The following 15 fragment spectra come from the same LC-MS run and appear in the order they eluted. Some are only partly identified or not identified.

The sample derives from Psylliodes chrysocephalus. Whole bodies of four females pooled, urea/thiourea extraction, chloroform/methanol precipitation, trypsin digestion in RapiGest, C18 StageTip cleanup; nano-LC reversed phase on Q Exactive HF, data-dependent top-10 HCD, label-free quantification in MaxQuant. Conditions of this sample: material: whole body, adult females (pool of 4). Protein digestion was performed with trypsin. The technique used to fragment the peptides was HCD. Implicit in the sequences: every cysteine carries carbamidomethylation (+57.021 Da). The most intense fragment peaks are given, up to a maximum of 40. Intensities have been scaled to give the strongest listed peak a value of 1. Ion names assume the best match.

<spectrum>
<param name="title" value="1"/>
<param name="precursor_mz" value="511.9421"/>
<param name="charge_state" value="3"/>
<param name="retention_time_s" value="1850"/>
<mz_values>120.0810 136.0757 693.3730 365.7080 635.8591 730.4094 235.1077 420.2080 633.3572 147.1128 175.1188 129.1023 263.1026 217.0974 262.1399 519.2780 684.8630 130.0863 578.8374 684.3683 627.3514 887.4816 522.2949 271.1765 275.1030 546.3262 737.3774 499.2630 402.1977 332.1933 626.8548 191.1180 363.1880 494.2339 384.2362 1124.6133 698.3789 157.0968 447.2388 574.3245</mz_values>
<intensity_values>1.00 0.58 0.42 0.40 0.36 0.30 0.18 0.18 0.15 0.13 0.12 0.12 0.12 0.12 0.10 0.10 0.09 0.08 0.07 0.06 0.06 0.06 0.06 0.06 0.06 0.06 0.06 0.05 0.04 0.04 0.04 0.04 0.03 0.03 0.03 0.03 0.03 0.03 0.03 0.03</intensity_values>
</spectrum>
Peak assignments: 147.1128 y1 +K, 262.1399 y2 +D, 363.1880 y3 +T, 420.2080 y4 +G, 519.2780 y5 +V, 887.4816 y9, 522.2949 y10(2+) +R, 578.8374 y11(2+) +L, 635.8591 y12(2+) +N, 693.3730 y13(2+) +D, 263.1026 b2 +FD, 129.1023 y1-H2O, 130.0863 y1-NH3, 402.1977 y4-H2O, 626.8548 y12-H2O(2+), 627.3514 y12-NH3(2+), 684.3683 y13-H2O(2+), 684.8630 y13-NH3(2+), 499.2630 b9-NH3(2+), 235.1077 a2, 157.0968 int(VG), 384.2362 int(NLR), 120.0810 immonium F
Hits:
- FDNLRPGTLVGTDK picked at isotope +1, confident
Chemical formula: C67H109N19O22
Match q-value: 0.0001
Organism: Psylliodes chrysocephalus
Precursor neutral mass: 1532.804 Da (M+1 peak)

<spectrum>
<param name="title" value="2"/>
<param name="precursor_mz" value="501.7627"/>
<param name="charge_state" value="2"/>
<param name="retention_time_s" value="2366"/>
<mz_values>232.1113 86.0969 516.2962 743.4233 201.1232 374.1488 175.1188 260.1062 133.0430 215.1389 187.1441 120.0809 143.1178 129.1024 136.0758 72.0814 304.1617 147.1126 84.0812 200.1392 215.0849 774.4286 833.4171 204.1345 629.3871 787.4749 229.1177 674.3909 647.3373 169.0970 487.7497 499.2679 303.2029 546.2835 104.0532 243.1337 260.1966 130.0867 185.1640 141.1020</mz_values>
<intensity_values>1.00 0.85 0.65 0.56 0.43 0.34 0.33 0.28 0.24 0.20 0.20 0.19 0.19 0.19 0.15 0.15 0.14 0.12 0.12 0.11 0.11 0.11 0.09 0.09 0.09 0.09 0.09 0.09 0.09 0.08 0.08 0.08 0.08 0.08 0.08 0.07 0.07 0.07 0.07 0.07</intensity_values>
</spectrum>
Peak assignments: 175.1188 y1 +R, 516.2962 y4 +PLM, 743.4233 y6 +NI, 260.1062 b2 +CV, 374.1488 b3 +N, 499.2679 y4-NH3, 133.0430 a1, 232.1113 a2, 72.0814 immonium V, 86.0969 immonium L/I, 104.0532 immonium M
Hits:
- CVNIPLMR, probable
Chemical formula: C42H75N13O11S2
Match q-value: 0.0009
Organism: Psylliodes chrysocephalus
Precursor neutral mass: 1001.511 Da

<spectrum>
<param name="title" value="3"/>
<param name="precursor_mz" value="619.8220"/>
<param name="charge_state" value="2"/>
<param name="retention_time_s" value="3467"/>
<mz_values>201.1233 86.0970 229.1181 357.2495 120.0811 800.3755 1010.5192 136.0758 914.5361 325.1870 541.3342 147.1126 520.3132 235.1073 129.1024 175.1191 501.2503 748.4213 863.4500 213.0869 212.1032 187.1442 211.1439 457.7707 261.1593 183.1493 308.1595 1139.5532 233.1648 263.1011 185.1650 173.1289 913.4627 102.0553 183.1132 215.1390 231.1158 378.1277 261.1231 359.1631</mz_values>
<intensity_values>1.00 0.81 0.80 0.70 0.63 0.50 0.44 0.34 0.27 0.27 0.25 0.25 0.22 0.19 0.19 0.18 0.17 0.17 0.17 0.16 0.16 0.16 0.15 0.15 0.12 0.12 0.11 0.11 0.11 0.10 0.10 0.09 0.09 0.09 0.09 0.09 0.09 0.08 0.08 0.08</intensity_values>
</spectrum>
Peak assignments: 175.1191 y1 +R, 800.3755 y6, 913.4627 y7 +I, 212.1032 b2 +NP, 325.1870 b3 +L, 308.1595 b3-NH3, 86.0970 immonium L/I, 120.0811 immonium F, 136.0758 immonium Y
Hits:
- NPLIPSMYFR picked at isotope +1, possible
- LDFSSFNALPK, unlikely
Different peptides fit this precursor.
Precursor neutral mass: 1237.629 Da (M+1 peak)

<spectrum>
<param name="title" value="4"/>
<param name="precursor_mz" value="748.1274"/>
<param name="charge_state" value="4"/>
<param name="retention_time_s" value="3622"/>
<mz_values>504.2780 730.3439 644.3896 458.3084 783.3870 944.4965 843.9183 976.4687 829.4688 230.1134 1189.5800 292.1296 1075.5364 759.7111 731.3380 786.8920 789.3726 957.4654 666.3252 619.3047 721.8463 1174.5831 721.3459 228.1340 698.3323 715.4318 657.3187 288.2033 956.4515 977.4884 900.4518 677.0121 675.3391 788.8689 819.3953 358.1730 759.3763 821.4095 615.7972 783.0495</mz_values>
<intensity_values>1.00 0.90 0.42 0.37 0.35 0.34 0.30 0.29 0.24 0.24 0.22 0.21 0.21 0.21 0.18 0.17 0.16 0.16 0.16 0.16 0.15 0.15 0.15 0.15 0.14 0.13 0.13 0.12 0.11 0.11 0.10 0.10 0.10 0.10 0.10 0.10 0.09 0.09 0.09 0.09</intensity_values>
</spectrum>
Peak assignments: 288.2033 y2 +LR, 458.3084 y4 +GI, 644.3896 y5 +W, 715.4318 y6 +A, 829.4688 y7 +N, 944.4965 y8 +D, 1075.5364 y9 +M, 1189.5800 y10 +N, 230.1134 b2 +TQ, 358.1730 b3 +Q, 615.7972 b10(2+), 666.3252 b11(2+) +T, 730.3439 b12(2+) +Q, 786.8920 b13(2+) +I, 843.9183 b14(2+) +N, 900.4518 b15(2+) +L, 657.3187 b11-H2O(2+), 721.3459 b12-H2O(2+), 721.8463 b12-NH3(2+), 228.1340 int(IN), 292.1296 int(QY)
Hits:
- TQQYKPHEFATQINLNMDNAWGILR picked at isotope +1, confident
Chemical formula: C133H202N38O39S
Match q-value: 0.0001
Organism: Psylliodes chrysocephalus
Precursor neutral mass: 2988.480 Da (M+1 peak)

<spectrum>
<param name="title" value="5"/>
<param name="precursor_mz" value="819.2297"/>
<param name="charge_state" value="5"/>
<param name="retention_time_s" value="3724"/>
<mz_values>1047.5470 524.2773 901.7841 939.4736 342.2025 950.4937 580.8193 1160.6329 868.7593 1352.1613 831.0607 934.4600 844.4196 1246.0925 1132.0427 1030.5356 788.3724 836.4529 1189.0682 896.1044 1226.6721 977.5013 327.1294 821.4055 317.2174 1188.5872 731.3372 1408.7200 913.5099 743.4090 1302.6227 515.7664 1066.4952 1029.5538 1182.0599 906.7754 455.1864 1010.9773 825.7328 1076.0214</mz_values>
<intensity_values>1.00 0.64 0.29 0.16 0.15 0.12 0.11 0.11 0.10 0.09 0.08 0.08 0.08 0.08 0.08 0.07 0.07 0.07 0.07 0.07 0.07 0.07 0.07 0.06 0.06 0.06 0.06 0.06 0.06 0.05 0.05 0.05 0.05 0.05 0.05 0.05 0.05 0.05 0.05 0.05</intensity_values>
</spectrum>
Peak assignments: 317.2174 y3 +LGK, 836.4529 y7, 950.4937 y8 +N, 1047.5470 y9 +P, 524.2773 y9(2+), 1160.6329 y10 +L, 580.8193 y10(2+), 342.2025 b3 +VLE, 1352.1613 b24(2+), 901.7841 b24(3+), 939.4736 b25(3+) +I, 515.7664 y9-NH3(2+), 327.1294 int(PND), 455.1864 int(PNDQ), 731.3372 int(PNDQYL)
Hits:
- VLEVNLQGNKNWNEADGKHNAEIEIILPNDQYLLGK picked at isotope +3, possible
Precursor neutral mass: 4091.112 Da (M+3 peak)

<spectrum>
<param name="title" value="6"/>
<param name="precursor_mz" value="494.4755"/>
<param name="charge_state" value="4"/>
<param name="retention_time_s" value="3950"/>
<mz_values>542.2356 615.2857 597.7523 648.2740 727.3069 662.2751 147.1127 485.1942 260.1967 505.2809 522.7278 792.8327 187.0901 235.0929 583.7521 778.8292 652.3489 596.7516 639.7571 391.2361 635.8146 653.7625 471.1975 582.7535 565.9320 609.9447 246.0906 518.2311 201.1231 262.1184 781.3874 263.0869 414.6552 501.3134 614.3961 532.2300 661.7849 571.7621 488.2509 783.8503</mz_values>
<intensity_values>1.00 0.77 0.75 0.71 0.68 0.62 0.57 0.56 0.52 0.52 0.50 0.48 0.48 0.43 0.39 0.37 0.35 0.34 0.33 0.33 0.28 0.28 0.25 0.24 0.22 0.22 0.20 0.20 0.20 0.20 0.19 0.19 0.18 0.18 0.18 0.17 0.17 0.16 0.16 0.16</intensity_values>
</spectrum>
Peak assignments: 147.1127 y1 +K, 260.1967 y2 +L, 391.2361 y3 +M, 505.2809 y4 +N, 652.3489 y5 +F, 522.7278 y8(2+) +PQE[Cation:Ca], 635.8146 y10(2+) +IL, 263.0869 b2 +MM, 488.2509 y4-NH3, 235.0929 a2
Hits:
- MMEQGQILPQEFNMLK with a calcium ion in place of two protons (+37.947 Da) (unlocalised), probable
Organism: Psylliodes chrysocephalus
Precursor neutral mass: 1973.873 Da

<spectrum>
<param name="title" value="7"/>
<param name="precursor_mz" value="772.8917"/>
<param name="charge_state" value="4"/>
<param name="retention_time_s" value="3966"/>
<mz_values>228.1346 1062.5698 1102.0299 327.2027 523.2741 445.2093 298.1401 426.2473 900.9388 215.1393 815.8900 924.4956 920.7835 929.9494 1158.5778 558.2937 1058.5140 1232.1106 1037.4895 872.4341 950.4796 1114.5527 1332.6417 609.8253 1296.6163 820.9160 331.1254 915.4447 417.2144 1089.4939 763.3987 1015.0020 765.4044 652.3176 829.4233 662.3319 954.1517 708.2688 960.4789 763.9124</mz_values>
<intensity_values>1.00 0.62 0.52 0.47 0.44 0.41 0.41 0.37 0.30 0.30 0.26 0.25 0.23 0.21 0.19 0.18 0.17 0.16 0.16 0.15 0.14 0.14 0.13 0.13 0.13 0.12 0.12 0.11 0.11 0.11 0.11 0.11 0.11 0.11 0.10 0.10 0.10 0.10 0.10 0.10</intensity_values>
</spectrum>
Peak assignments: 523.2741 y4, 652.3176 y5 +E, 765.4044 y6 +L, 1062.5698 y9 +PSL, 820.9160 y14(2+), 900.9388 y15(2+) +C, 950.4796 y16(2+) +V, 1015.0020 y17(2+) +E, 1058.5140 y18(2+) +S, 1102.0299 y19(2+) +S, 1158.5778 y20(2+) +I, 1232.1106 y21(2+) +F, 1296.6163 y22(2+) +E, 920.7835 y24(3+) +PA, 228.1346 b2 +NI, 327.2027 b3 +V, 298.1401 int(PAE), 445.2093 int(PAEF), 558.2937 int(PAEFI)
Hits:
- NIVPAEFISSEVCDSFTKPSLLEPHNR picked at isotope +2, confident
Chemical formula: C136H212N36O44S
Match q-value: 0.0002
Organism: Psylliodes chrysocephalus
Precursor neutral mass: 3087.538 Da (M+2 peak)

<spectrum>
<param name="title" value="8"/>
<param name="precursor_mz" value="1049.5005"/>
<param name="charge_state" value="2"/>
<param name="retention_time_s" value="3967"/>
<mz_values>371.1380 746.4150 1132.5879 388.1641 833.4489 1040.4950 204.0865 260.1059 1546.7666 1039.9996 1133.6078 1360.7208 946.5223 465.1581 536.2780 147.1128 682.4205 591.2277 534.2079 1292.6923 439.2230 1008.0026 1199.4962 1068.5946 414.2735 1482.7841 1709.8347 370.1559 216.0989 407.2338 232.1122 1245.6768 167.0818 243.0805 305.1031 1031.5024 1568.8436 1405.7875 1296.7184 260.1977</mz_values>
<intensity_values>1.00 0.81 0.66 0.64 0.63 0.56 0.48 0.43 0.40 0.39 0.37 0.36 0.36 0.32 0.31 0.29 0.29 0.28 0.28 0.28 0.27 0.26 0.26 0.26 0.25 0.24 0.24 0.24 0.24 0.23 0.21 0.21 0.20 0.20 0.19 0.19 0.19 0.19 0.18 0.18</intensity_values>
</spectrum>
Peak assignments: 147.1128 y1 +K, 260.1977 y2 +L, 407.2338 y3 +M[Oxidation], 536.2780 y4 +E, 746.4150 y6 +PI, 833.4489 y7 +S, 946.5223 y8 +L, 1132.5879 y10 +GE, 1245.6768 y11 +L, 1360.7208 y12 +D, 1546.7666 y14 +GE, 1709.8347 y15 +Y, 260.1059 b2 +QM, 388.1641 b3 +Q, 1068.5946 y10-CH4SO, 243.0805 b2-NH3, 370.1559 b3-H2O, 371.1380 b3-NH3, 534.2079 b4-NH3, 591.2277 b5-NH3, 232.1122 a2, 1039.9996 precursor-H2O(2+), 1040.4950 precursor-NH3(2+)
Hits:
- QMQYGEDLGELSPIEM[Oxidation]LK picked at isotope +1, confident
Chemical formula: C90H145N21O32S2
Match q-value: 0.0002
Organism: Psylliodes chrysocephalus
Precursor neutral mass: 2096.986 Da (M+1 peak)

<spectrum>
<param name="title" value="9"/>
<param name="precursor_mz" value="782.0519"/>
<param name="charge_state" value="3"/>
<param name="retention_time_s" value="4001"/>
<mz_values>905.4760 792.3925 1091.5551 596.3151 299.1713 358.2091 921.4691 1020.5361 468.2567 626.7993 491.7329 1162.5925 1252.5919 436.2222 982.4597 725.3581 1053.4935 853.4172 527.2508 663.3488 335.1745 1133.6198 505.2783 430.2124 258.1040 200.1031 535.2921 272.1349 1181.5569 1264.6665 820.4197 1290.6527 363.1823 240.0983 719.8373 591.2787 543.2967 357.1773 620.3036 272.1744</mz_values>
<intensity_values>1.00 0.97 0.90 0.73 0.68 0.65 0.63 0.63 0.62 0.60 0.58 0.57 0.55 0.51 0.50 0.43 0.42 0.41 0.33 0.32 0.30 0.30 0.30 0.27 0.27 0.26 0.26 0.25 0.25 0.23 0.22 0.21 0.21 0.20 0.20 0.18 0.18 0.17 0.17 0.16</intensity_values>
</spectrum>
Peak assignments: 335.1745 y3 +GMK, 436.2222 y4 +T, 535.2921 y5 +V, 663.3488 y6 +Q, 792.3925 y7 +E, 905.4760 y8 +I, 1091.5551 y9 +W, 1162.5925 y10 +A, 1290.6527 y11 +Q, 272.1349 b2 +RD, 468.2567 b4 +PV, 596.3151 b5 +Q, 725.3581 b6 +E, 363.1823 b6(2+), 853.4172 b7 +Q, 982.4597 b8 +E, 491.7329 b8(2+), 1053.4935 b9 +A, 527.2508 b9(2+), 1181.5569 b10 +Q, 591.2787 b10(2+), 1252.5919 b11 +A, 626.7993 b11(2+), 719.8373 b12(2+) +W, 200.1031 int(AQ), 357.1773 int(VQE)
Hits:
- RDPVQEQEAQAWIEQVTGMK picked at isotope +1, confident
Chemical formula: C100H159N29O34S
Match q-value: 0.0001
Organism: Psylliodes chrysocephalus
Precursor neutral mass: 2343.134 Da (M+1 peak)

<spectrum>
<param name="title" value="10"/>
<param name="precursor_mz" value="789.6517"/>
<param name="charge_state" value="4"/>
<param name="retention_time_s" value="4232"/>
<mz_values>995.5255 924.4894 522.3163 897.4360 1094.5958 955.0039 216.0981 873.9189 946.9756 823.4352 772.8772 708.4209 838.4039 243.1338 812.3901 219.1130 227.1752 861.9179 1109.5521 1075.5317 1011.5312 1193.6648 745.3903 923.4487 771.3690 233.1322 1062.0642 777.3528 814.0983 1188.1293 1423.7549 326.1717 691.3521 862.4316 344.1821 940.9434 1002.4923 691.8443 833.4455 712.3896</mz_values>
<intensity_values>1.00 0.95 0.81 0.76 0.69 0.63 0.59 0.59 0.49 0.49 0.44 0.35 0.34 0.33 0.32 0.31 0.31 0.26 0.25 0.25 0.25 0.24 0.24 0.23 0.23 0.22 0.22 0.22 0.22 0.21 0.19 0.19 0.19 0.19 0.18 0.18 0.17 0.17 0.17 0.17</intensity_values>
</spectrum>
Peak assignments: 522.3163 y4, 708.4209 y6 +SV, 823.4352 y7 +D, 924.4894 y8 +T, 995.5255 y9 +A, 1094.5958 y10 +V, 1193.6648 y11 +V, 216.0981 b2 +TN
Hits:
- TNPVGFVSGFHEPGGLYMAVVATDSVPHLR picked at isotope +1, probable
Chemical formula: C143H216N38O41S
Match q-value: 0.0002
Organism: Psylliodes chrysocephalus
Precursor neutral mass: 3154.578 Da (M+1 peak)

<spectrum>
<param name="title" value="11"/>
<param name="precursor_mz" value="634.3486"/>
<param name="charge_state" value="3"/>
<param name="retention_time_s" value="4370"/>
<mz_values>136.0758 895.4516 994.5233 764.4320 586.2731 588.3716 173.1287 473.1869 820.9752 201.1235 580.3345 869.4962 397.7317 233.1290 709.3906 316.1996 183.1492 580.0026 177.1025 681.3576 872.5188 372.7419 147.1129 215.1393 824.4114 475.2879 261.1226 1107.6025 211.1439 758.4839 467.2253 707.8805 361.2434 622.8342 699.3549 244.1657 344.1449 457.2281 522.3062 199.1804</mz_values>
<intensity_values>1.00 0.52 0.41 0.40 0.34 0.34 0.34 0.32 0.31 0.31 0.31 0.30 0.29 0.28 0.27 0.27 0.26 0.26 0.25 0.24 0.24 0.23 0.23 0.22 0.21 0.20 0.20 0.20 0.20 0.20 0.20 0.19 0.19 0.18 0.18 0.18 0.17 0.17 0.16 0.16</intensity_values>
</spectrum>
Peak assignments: 147.1129 y1 +K, 361.2434 y3 +LT, 475.2879 y4 +N, 588.3716 y5 +I, 758.4839 y7 +GI, 872.5188 y8 +N, 473.1869 b4, 586.2731 b5 +I, 699.3549 b6 +L, 215.1393 a2, 344.1449 int(DDI), 457.2281 int(DDIL)
Hits:
- IEDDILVTENGIINLTK picked at isotope +1, confident
Chemical formula: C83H142N20O30
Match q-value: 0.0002
Organism: Psylliodes chrysocephalus
Precursor neutral mass: 1900.024 Da (M+1 peak)

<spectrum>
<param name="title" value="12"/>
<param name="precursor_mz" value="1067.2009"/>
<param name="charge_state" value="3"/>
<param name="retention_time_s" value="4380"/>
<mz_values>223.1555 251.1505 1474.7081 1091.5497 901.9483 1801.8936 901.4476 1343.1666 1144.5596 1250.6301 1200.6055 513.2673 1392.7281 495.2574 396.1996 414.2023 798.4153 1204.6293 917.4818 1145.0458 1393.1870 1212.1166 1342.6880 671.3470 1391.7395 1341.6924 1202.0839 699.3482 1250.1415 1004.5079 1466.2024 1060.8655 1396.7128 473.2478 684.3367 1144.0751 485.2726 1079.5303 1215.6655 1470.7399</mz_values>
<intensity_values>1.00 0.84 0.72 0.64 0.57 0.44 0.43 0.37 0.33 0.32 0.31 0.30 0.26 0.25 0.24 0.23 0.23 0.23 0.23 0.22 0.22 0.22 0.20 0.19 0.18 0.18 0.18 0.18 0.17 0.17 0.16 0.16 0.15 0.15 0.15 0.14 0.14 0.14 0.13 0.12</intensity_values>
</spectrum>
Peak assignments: 684.3367 y5, 1212.1166 y20(2+), 1393.1870 y23(2+) +TFN, 1474.7081 y24(2+) +Y, 251.1505 b2 +HI, 1144.0751 b19(2+), 1200.6055 b20(2+) +L, 1466.2024 y24-NH3(2+), 396.1996 b3-H2O, 223.1555 a2, 1060.8655 precursor-H2O(3+)
Hits:
- HIYTFNPIAEFIRPEYTGHLDFEFNK picked at isotope +1, possible
Precursor neutral mass: 3198.581 Da (M+1 peak)

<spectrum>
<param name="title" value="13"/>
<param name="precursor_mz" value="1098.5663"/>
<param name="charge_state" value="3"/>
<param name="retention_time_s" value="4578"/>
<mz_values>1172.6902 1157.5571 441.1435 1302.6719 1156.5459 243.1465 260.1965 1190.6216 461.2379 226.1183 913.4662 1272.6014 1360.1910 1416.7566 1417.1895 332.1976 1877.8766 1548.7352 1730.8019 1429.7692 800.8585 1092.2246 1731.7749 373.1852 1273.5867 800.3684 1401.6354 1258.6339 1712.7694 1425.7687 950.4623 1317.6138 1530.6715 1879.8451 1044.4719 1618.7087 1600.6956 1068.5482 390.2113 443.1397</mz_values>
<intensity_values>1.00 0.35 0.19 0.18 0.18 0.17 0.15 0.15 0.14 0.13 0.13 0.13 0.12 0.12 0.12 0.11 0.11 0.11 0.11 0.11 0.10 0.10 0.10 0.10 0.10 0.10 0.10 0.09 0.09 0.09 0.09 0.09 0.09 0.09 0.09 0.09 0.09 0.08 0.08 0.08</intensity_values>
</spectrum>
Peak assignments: 260.1965 y2 +IK, 1172.6902 y12, 1068.5482 y20(2+), 1190.6216 y22(2+) +ML, 1302.6719 y24(2+) +SH, 1360.1910 y25(2+) +D, 332.1976 b3 +AFL, 461.2379 b4 +E, 1044.4719 b9, 1157.5571 b10 +L, 1272.6014 b11 +D, 1401.6354 b12 +E, 1530.6715 b13 +E, 1730.8019 b15 +SL, 1877.8766 b16 +F, 800.3684 b14-H2O(2+), 1712.7694 b15-H2O, 1273.5867 b23-H2O(2+), 1092.2246 precursor-H2O(3+)
Hits:
- AFLELDSHMLDEESLFN[Deamidated]KPSGTTAITALIK picked at isotope +1, likely
- AFLELDSHMLDEESLFNKPSGTTAITALIK picked at isotope +2, unlikely
The extra dalton could be deamidation or an isotope peak.
Organism: Psylliodes chrysocephalus
Precursor neutral mass: 3292.677 Da (M+1 peak)

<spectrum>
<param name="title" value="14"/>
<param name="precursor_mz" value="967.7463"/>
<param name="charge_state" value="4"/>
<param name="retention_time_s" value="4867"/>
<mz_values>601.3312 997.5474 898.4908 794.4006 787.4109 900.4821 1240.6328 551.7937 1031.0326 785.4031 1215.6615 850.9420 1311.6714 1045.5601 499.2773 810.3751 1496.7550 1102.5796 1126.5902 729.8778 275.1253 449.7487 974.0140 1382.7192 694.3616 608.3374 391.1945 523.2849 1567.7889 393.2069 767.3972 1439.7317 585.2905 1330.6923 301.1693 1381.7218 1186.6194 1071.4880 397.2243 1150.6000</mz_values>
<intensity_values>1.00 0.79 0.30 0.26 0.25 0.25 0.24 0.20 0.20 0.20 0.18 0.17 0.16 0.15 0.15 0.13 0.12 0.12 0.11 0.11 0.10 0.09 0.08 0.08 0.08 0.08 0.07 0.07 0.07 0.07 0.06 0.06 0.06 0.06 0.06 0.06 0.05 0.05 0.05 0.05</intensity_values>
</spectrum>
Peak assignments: 391.1945 y3 +ESR, 601.3312 y5 +PI, 301.1693 y5(2+), 787.4109 y6 +W, 997.5474 y8 +PL, 499.2773 y8(2+), 1126.5902 y9 +E, 1240.6328 y10 +N, 1311.6714 y11 +A, 1382.7192 y12 +A, 1439.7317 y13 +G, 1496.7550 y14 +G, 1567.7889 y15 +A, 275.1253 b2 +HH, 585.2905 b5 +PVN, 785.4031 b7 +SL, 393.2069 b7(2+), 898.4908 b8 +I, 449.7487 b8(2+), 1045.5601 b9 +F, 523.2849 b9(2+), 1102.5796 b10 +G, 551.7937 b10(2+), 1215.6615 b11 +L, 608.3374 b11(2+), 1330.6923 b12 +N[Deamidated], 694.3616 b13(2+) +G, 729.8778 b14(2+) +A, 794.4006 b15(2+) +E, 850.9420 b16(2+) +I, 974.0140 b18(2+) +VF, 1031.0326 b19(2+) +N, 1150.6000 b22(2+) +PAA, 767.3972 b22(3+), 397.2243 int(PLW)
Hits:
- HHPVNSLIFGLN[Deamidated]GAEIVFNPAAAGGAANEPLWPIESR picked at isotope +1, probable
Chemical formula: C176H264N48O51
Organism: Psylliodes chrysocephalus
Precursor neutral mass: 3866.956 Da (M+1 peak)

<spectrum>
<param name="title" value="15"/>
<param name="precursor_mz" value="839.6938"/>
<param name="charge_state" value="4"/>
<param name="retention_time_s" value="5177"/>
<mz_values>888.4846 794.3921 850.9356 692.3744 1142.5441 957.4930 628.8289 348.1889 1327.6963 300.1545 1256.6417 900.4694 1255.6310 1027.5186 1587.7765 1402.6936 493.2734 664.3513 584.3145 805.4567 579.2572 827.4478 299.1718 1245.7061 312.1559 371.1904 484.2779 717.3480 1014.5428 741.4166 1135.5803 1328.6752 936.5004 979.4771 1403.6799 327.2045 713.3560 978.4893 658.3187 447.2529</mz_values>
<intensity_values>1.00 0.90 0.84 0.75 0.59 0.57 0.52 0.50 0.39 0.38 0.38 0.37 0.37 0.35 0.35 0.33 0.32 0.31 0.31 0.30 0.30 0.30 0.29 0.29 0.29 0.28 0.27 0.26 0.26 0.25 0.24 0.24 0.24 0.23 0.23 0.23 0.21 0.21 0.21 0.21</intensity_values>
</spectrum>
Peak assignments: 348.1889 y3 +SNK, 447.2529 y4 +V, 584.3145 y5 +H, 713.3560 y6 +E, 1027.5186 y9 +SNL, 1142.5441 y10 +D, 1255.6310 y11 +L, 1402.6936 y12 +F, 1587.7765 y14 +GQ, 794.3921 y14(2+), 850.9356 y15(2+) +L, 900.4694 y16(2+) +V, 957.4930 y17(2+) +N, 1135.5803 y21(2+), 300.1545 b3 +ALD, 371.1904 b4 +A, 484.2779 b5 +L, 741.4166 b7 +KE, 888.4846 b8 +F, 493.2734 b9(2+) +P, 1256.6417 b12 +VDG, 628.8289 b12(2+), 1327.6963 b13 +A, 664.3513 b13(2+), 827.4478 b16(2+) +LNV, 299.1718 int(ALN), 312.1559 int(PVD), 327.2045 int(LNV)
Hits:
- ALDALKEFPVDGALNVLGQFLDSNLEHVSNK picked at isotope +2, confident
Chemical formula: C150H237N39O48
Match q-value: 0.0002
Organism: Psylliodes chrysocephalus
Precursor neutral mass: 3354.746 Da (M+2 peak)